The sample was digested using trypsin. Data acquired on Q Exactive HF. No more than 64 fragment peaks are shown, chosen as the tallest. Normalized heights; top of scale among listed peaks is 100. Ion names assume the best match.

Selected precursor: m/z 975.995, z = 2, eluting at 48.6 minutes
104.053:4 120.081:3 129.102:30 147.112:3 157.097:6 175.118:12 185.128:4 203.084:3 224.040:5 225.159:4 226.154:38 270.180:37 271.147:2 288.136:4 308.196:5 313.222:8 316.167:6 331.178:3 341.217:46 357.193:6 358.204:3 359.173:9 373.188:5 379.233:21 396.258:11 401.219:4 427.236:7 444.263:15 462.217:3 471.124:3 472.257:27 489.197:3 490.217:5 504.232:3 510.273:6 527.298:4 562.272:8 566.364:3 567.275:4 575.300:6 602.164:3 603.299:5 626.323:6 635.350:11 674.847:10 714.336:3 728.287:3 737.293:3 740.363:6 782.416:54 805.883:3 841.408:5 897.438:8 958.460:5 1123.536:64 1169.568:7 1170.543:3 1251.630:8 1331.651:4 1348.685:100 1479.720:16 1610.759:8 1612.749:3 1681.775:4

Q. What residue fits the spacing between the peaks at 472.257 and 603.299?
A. The residue matching the gap of 131.042 is methionine (M), residue mass 131.040.

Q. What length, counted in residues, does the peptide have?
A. The peptide is 17 residues long.

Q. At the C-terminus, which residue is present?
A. It is arginine (R).

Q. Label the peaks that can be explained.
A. y1 175.12, y5 635.35, y6 782.42, y7 897.44, y9 1123.54, y9^2 562.27, y10 1251.63, y10^2 626.32, y11 1348.69, y11^2 674.85, y12 1479.72, y12^2 740.36, y13 1610.76, y13^2 805.88, y14^2 841.41, b2 157.10, b3 270.18, b4 341.22, b5 472.26, b6 603.30, b11 1169.57, y3-NH3 358.20, y11-NH3 1331.65, a2 129.10, a4 313.22, a5 444.26, a6 575.30, internal-LA 185.13, internal-AM 203.08, internal-PK 226.15, internal-LAM 316.17, internal-MPK 357.19, internal-PEDF 489.20, internal-PKPED 567.28, immonium M 104.05, immonium F 120.08

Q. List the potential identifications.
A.
#1 GVLAMMPKPEDFPYTVR - 0.99

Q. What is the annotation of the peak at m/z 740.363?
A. m/z: 740.363 | Ion: y12^2 | Description: the last 12 residues (MPKPEDFPYTVR), charge 2+